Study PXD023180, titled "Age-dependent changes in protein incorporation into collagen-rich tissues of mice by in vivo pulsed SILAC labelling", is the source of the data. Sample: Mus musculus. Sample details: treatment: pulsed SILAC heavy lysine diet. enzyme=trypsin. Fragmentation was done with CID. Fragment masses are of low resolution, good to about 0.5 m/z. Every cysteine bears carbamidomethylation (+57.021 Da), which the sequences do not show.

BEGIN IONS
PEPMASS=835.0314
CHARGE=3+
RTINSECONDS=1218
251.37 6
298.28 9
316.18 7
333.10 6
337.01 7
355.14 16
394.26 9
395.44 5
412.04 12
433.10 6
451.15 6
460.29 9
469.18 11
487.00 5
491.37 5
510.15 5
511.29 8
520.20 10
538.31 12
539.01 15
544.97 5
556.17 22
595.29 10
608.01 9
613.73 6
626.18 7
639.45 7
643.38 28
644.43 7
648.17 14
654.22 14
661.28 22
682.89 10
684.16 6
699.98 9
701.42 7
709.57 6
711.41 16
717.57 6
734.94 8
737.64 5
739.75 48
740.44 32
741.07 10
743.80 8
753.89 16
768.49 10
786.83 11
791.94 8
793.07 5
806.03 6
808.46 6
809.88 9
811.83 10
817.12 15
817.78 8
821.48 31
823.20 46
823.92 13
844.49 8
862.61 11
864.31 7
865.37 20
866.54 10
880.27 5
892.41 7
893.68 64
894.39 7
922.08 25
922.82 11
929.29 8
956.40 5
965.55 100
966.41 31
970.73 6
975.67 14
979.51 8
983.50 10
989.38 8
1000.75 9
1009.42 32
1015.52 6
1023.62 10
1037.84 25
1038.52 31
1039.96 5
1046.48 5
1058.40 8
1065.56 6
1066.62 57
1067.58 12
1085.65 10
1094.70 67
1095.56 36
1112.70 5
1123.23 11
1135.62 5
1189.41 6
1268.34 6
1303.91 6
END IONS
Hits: {"GGSGGGGGSSGGSYGGSSGGGR[Methyl]GGSSSGGGGVK": "80%", "anything else": "20%"}
Measured neutral mass: 2502.072 Da
Peak annotations: b5 316.18, b6-H2O 355.14, b8-H2O 469.18, y13^2 539.01, b9-H2O 556.17, b17^2 613.73, y16^2 639.45, y8 or b18-H2O^2 648.17, b10 661.28, y17^2 682.89, y18^2 711.41, y19^2 739.75, y20^2 821.48, y21^2 865.37, y22^2 893.68, y23^2 922.08, y24^2 965.55, y25^2 1009.42, b27^2 1015.52, y26^2 1037.84, y28-H2O^2 1085.65, y28^2 1094.70, y29^2 1123.23